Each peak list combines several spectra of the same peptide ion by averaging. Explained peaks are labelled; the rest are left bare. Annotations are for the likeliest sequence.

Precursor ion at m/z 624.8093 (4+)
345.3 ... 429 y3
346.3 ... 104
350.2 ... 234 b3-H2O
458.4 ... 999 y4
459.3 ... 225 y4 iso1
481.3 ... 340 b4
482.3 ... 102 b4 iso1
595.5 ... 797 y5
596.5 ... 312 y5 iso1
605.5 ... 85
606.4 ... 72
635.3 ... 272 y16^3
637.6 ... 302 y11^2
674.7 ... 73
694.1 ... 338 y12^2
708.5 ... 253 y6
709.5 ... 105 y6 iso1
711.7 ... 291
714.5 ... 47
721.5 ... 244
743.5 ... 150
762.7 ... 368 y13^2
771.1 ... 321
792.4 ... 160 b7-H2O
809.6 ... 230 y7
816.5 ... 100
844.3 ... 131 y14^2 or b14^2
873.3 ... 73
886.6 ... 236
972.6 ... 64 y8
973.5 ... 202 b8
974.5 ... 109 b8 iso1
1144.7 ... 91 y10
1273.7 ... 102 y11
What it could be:
1) DDHLLSEYHLEDGYTLHLVAR [very high]
PTMs: none | Theoretical neutral mass: 2495.2081 Da | Matched intensity: 77% | Bond coverage: 12 of 20

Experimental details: Sample: Zea mays. Fragmentation mode: HCD. Low-resolution MS/MS; allow 0.5 m/z on fragment masses.